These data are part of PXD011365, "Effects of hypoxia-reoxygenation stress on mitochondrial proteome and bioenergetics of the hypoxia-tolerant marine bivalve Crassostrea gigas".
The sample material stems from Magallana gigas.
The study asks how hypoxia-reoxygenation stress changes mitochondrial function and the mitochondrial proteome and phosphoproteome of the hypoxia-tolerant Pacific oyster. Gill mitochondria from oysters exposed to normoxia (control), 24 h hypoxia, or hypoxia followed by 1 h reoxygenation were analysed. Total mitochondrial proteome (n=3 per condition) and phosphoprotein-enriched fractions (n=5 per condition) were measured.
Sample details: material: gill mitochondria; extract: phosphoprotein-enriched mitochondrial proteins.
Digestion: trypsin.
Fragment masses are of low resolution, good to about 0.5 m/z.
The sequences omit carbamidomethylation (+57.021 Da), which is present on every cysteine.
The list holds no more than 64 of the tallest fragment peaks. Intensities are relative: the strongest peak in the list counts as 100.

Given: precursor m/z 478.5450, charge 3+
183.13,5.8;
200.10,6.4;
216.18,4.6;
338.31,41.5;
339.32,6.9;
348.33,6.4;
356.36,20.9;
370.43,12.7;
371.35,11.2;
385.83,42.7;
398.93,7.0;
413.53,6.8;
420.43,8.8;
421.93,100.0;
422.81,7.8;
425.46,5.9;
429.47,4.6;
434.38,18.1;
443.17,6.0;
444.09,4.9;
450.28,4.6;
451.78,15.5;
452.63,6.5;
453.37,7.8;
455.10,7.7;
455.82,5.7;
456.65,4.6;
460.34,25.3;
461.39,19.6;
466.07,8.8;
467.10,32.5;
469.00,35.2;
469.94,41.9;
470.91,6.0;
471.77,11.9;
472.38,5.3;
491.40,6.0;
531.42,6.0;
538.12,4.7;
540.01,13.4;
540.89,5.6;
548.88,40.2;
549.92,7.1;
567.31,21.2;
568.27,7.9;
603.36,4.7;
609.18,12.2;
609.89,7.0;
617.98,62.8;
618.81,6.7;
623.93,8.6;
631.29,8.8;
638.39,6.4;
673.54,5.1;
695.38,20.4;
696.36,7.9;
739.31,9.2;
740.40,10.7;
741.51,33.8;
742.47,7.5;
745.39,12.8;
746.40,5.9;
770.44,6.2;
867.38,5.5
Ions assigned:
- b2-NH3, 183.13
- b2, 200.10
- y2, 338.31
- y6++, 348.33
- b6++, 370.43
- b7++, 398.93
- b8++, 434.38
- y3, 453.37
- y8-H2O++, 460.34
- y8++, 469.00
- b9++, 491.40
- b10-H2O++, 540.01
- b10++, 548.88
- y4, 567.31
- y4 isotope, 568.27
- y10++, 617.98
- y5, 638.39
- y6, 695.38
- y6 isotope, 696.36
- b6, 739.31
- b8, 867.38
Proposed sequence: AQCHELGANDYR
Posterior probability: 0.99
Not ruled out: none
Modified residues: only the fixed ones
Molecular formula: C58H88N20O21S
Mass error: -1.5 ppm
Intensity explained: 40%
Bond coverage: 7 of 11
Precursor neutral mass: 1432.613 Da
Residues whose order the peaks leave open: A1-Q2, C3-H4, E5-L6, Y11-R12